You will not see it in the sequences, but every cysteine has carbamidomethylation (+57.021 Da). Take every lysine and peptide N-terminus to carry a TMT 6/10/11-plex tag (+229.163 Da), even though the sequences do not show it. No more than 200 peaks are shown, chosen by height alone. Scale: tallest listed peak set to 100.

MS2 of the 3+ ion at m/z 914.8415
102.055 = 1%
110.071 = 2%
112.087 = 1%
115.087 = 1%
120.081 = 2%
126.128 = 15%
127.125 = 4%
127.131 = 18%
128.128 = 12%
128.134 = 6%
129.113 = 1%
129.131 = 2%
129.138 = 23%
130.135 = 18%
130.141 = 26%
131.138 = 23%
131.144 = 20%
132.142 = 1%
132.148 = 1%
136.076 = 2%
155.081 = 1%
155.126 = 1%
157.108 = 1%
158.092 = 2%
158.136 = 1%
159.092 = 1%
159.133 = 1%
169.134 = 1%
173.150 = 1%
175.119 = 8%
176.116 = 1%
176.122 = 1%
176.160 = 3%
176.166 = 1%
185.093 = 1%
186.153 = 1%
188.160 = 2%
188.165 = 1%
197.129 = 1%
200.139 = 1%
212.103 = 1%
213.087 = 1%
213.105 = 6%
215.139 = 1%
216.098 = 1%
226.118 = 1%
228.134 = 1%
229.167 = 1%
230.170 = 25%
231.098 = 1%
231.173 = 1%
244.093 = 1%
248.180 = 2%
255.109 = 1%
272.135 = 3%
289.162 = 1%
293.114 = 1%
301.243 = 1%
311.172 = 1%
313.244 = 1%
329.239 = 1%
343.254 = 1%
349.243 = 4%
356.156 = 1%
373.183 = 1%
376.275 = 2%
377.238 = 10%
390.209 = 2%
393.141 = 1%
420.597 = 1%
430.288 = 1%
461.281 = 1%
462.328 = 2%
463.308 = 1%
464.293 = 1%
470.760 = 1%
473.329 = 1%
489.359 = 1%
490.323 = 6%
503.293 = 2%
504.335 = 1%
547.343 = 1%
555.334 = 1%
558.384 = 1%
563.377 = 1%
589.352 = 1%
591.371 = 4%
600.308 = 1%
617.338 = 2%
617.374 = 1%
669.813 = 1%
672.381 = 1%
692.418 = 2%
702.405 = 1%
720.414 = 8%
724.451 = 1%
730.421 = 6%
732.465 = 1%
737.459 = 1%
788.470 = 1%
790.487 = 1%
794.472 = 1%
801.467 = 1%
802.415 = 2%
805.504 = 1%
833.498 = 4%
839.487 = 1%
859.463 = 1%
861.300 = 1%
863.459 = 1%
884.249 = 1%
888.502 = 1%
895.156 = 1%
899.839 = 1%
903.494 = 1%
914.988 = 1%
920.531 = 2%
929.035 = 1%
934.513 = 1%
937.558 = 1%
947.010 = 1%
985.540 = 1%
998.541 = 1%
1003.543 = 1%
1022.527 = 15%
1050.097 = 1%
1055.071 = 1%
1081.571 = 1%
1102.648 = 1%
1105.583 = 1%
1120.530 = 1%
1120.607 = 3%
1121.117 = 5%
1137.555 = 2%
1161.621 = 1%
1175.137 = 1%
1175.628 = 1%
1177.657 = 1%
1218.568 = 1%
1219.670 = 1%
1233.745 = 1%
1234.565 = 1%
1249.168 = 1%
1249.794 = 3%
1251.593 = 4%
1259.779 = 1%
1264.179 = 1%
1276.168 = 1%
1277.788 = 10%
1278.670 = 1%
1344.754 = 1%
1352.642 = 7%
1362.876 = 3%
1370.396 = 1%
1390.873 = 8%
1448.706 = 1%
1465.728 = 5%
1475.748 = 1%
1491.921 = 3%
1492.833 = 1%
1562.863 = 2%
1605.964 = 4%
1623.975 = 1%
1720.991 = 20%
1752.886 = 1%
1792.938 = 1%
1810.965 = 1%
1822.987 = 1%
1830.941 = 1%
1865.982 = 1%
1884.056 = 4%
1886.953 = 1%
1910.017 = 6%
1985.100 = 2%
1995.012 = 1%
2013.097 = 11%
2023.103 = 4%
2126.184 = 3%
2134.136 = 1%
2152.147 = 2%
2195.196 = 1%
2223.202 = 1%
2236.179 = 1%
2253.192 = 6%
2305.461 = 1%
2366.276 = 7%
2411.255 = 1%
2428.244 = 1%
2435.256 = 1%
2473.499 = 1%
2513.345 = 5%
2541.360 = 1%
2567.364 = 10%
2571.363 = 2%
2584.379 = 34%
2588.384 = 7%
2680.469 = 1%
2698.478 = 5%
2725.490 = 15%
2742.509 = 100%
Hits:
* FLTEISKLTNDYELNITNR, 0.99
Modifications: only the fixed ones
Chemical formula: C117[13C]8H202N28[15N]2O38
Calculated mass: 2741.5005 Da
Matched intensity: 79%
Protein match: Serpin B13 (SERPINB13, Q9UIV8)
Location: 89-107
Taxon: Homo sapiens
Neutral mass: 2741.503 Da
Ions assigned: {"102.055": "imm E", "112.087": "imm R-NH3", "120.081": "imm F", "126.128": "reporter ion", "127.125": "reporter ion", "127.131": "reporter ion", "128.128": "reporter ion", "128.134": "reporter ion", "129.113": "imm R", "129.131": "reporter ion", "129.138": "reporter ion", "130.135": "reporter ion", "130.141": "reporter ion", "131.138": "reporter ion", "131.144": "reporter ion", "132.142": "reporter ion+i", "132.148": "reporter ion+i", "136.076": "imm Y", "157.108": "y(1)-H2O", "158.092": "y(1)-NH3", "175.119": "y(1)", "176.122": "y(1)+i", "197.129": "int. LT-H2O", "200.139": "int. LN-CO", "213.087": "int. TE-H2O", "215.139": "int. LT", "216.098": "int. TN", "228.134": "int. LN", "230.170": "cleaved tag", "231.098": "int. TE", "231.173": "cleaved tag+i", "272.135": "y(2)-NH3", "289.162": "y(2)", "293.114": "int. YE", "349.243": "a(1)", "373.183": "y(3)-NH3", "377.238": "b(1)", "390.209": "y(3)", "393.141": "int. NDY", "462.328": "a(2)", "490.323": "b(2)", "503.293": "y(4)", "558.384": "int. ISK", "563.377": "a(3)", "591.371": "b(3)", "600.308": "y(5)-NH3", "617.338": "y(5)", "692.418": "a(4)", "702.405": "b(4)-H2O", "720.414": "b(4)", "730.421": "y(6)", "737.459": "b(9)-H2O(2+)", "805.504": "a(5)", "833.498": "b(5)", "859.463": "y(7)", "920.531": "b(6)", "998.541": "b(13)-NH3(2+)", "1003.543": "y(15)-NH3(2+)", "1022.527": "y(8)", "1055.071": "b(14)-NH3(2+)", "1120.530": "y(9)-NH3", "1120.607": "b(15)(2+)", "1121.117": "b(15)(2+)+i", "1137.555": "y(9)", "1175.137": "y(18)-NH3(2+)", "1175.628": "y(18)-NH3(2+)+i", "1234.565": "y(10)-NH3", "1249.794": "a(7)", "1251.593": "y(10)", "1259.779": "b(7)-H2O", "1277.788": "b(7)", "1352.642": "y(11)", "1362.876": "a(8)", "1390.873": "b(8)", "1448.706": "y(12)-NH3", "1465.728": "y(12)", "1491.921": "b(9)", "1605.964": "b(10)", "1720.991": "b(11)", "1822.987": "y(13)", "1884.056": "b(12)", "1910.017": "y(14)", "1985.100": "a(13)", "2013.097": "b(13)", "2023.103": "y(15)", "2126.184": "b(14)", "2134.136": "y(16)-H2O", "2152.147": "y(16)", "2223.202": "b(15)-NH3", "2236.179": "y(17)-NH3", "2253.192": "y(17)", "2366.276": "y(18)", "2742.509": "p"}

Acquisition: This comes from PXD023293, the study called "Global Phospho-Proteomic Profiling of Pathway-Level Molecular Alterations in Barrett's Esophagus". Sampled organism(s): Homo sapiens. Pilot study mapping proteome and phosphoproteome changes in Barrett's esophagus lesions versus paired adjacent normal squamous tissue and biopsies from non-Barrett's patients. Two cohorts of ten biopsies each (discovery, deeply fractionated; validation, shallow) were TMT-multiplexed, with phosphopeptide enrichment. Conditions of this sample: material: esophageal biopsy; multiplexed: Barrett's esophagus, paired adjacent normal and non-Barrett's control biopsies. Protein digestion was performed with trypsin. Data were collected on Q Exactive HF-X. Charge deconvolution was applied to those fragments whose charge was readable.